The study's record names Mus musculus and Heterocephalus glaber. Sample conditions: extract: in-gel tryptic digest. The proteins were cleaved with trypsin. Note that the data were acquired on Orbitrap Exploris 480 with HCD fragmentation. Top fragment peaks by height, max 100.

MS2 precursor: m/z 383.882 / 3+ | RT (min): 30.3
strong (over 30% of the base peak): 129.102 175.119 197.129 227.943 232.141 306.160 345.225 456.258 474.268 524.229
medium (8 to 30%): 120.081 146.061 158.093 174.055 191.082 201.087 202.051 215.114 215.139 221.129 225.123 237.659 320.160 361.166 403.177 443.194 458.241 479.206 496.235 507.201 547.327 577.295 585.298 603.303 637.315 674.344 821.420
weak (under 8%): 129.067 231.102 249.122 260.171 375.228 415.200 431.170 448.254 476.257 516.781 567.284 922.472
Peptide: VKTFAEELGR, probability 99%
Molecular formula: C51H84N14O16
Monoisotopic mass: 1148.6190 Da
Order taken from the database: V1-K2
Peaks accounted for:
imm(F)	120.08
y1-NH3	158.09
y1	175.12
y2-NH3	215.11
y2	232.14
TFA internal	320.16
y3	345.23
KTFA internal	448.25
y4-H2O	456.26
y4	474.27
y9-H2O++	516.78
b5	547.33
y5-H2O	585.30
y5	603.30
y6	674.34
y7	821.42
y8	922.47